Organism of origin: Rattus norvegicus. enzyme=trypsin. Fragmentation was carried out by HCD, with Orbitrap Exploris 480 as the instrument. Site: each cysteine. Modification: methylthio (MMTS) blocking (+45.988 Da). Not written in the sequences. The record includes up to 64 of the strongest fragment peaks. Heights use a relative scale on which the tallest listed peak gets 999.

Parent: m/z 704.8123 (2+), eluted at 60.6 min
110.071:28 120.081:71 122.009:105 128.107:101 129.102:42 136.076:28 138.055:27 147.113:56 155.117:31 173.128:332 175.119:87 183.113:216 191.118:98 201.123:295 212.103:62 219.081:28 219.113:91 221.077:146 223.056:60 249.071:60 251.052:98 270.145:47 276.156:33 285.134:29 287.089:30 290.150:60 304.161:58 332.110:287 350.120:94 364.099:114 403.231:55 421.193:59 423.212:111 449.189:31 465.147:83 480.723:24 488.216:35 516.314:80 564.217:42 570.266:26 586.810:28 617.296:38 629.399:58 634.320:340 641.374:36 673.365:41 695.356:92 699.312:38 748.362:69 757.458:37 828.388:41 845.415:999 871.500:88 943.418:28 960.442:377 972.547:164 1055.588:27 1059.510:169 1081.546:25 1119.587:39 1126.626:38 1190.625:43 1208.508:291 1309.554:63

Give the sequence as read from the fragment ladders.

Precursor m/z = 704.8123, charge = 2+, neutral mass = 1407.610 Da.

The y ions, taken from the C-terminus, build up from water plus a proton (19.018):
y1 147.113: +128.095 = K
y2 276.156: +129.043 = E
y? 634.320: +358.164 = an unassigned stretch
y? 748.362: +114.042 = N
y? 845.415: +97.053 = P
y? 960.442: +115.027 = D
y? 1059.510: +99.068 = V
y? 1208.508: +148.998 = C(+45.99)
y? 1309.554: +101.046 = T
Final y -> MH+: 99.06 = V

Take a proton (1.007) as the start and read the b series from the N-terminus:
b2 201.123: +200.116 = a gap that could be L/I + S, or T + V
b3 350.120: +148.997 = C(+45.99)
b4 449.189: +99.069 = V
b5 564.217: +115.028 = D

What the steps support is VTCVDPN[358.164]EK; they leave the rest open.

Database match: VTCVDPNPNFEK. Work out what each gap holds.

The gap of 358.164 is PNF, calculated 358.164.
Whole peptide: calculated 1407.616 Da, measured 1407.610.

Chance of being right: 0.90
Explained peaks:
immonium F 120.081
y1-18 129.102
y1 147.113
a2 173.128
b2-18 183.113
b2 201.123
int. PN 212.103
int. CV-28 221.077
int. TC-28 223.056
int. CV 249.071
int. TC 251.052
y2 276.156
b3-18 332.110
b3 350.120
int. CVD 364.099
a4 421.193
y7^2 423.212
b4 449.189
int. TCVD 465.147
y8^2 480.723
int. PNFE 488.216
b5 564.217
int. PNPNF 570.266
y5-17 617.296
y5 634.320
int. PNPNFE 699.312
y6 748.362
y7-17 828.388
y7 845.415
y8-17 943.418
y8 960.442
y9 1059.510
y10 1208.508
y11 1309.554
Looks chimeric with: AFAM(ox)TNQILVER, charge 2, m/z 704.86; its peaks: y1 175.119, b2 219.113, b3 290.150, y2 304.161, y3 403.231, y4 516.314, y5 629.399, y6 757.458, y7 871.500, y8 972.547, y9 1119.587, y10 1190.625